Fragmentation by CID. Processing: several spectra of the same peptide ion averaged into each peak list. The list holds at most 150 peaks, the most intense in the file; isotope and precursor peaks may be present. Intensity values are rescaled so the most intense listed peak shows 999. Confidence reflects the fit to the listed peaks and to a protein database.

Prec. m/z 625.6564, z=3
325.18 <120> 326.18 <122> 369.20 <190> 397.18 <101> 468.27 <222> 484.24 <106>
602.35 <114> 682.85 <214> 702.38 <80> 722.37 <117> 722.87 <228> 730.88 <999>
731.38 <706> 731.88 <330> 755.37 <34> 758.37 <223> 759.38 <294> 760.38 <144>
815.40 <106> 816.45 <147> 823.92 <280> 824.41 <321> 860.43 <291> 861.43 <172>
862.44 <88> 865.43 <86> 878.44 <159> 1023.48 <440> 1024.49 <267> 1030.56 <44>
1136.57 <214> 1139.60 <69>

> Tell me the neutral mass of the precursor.
1873.947 Da, calculated as (m/z − 1.00728) × 3.

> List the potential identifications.
DLWPNLLYTYQVGHR (99%)

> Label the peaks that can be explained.
325.18: internal PNL; 369.20: y3; 397.18: b3-H2O; 468.27: y4; 702.38: internal PNLLYT; 730.88: y12++; 731.38: y12++ M+1; 731.88: y12++ M+2; 759.38: y6; 760.38: y6 M+1; 815.40: y13-NH3++; 823.92: y13++; 824.41: y13++ M+1; 860.43: y7; 861.43: y7 M+1; 862.44: y7 M+2; 1023.48: y8; 1024.49: y8 M+1; 1136.57: y9

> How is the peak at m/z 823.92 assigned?
Peak m/z 823.92 -> y13++: the last 13 residues (WPNLLYTYQVGHR), charge 2+.

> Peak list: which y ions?
y3, y4, y6, y7, y8, y9, y12 and y13.

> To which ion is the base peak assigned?
The signal at m/z 730.88 is annotated y12++: the last 12 residues (PNLLYTYQVGHR), charge 2+.